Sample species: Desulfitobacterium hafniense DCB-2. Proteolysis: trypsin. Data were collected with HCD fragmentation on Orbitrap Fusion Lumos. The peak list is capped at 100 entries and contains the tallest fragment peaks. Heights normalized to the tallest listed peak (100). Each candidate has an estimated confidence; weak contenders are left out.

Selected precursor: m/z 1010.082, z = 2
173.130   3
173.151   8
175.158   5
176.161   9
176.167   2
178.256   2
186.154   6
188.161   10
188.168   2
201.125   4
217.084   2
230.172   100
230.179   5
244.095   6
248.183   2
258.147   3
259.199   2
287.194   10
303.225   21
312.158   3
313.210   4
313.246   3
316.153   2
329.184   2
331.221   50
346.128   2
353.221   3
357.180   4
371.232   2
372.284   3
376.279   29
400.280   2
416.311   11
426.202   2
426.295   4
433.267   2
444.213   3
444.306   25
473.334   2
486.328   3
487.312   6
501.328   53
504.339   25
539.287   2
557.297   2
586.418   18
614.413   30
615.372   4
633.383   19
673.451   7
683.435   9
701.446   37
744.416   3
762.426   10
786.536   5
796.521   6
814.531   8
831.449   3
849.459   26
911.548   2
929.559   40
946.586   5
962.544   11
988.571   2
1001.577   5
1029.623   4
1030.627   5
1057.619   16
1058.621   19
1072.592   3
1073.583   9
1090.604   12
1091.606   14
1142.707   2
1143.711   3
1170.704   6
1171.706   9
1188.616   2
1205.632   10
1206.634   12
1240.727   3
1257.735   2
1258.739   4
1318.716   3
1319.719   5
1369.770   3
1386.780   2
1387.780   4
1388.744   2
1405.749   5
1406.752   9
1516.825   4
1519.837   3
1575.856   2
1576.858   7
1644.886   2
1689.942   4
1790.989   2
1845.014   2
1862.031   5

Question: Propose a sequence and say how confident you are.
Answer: [+229.1629]-TLGLSIDQLSEEQK[+229.1629] (confidence 0.99)

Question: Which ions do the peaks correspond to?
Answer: tag ion 230.172, b3 501.328, b1 331.221, b7 929.559, b5 701.446, b4 614.413, y1 376.279, y5 849.459, y2 504.339, b2 444.306, a1 303.225, y3 633.383, b8 13C 1058.621, a4 586.418, b8 1057.619, y7 13C 1091.606, y8 13C 1206.634, y7 1090.604, a2 416.311, y6 962.544, y4 762.426, y8 1205.632, y7-NH3 1073.583, b9 13C 1171.706, y10 13C 1406.752, b5-H2O 683.435, b6 814.531, a5 673.451, b9 1170.704, y2-NH3 487.312, b6-H2O 796.521, DQ internal 244.095, y10 1405.749, y9 13C 1319.719, a8 13C 1030.627, a6 786.536, parent-NH3 2+ 1001.577, y3-H2O 615.372, a8 1029.623, IDQ internal 357.180, LS internal 201.125, b2-H2O 426.295, LS-CO internal 173.130, y9 1318.716, a9 13C 1143.711, y7-H2O 1072.592, y5-H2O 831.449, GLS internal 258.147, SIDQ internal 444.213, y4-H2O 744.416, y2-H2O 486.328, SID internal 316.153, y12 1575.856, a3 473.334, b11 1386.780, b7-H2O 911.548, QLS internal 329.184, a9 1142.707, b10 1257.735, LGLS internal 371.232, SEE internal 346.128, SE internal 217.084

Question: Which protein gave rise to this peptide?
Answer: Adenosylhomocysteinase (ahcY, B8G010), residues 406 to 419.

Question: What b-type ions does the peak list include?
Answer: b1, b2, b3, b4, b5, b6, b7, b8, b9, b10 and b11.

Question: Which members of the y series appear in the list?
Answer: y1, y2, y3, y4, y5, y6, y7, y8, y9, y10 and y12.

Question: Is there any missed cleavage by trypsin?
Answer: Zero.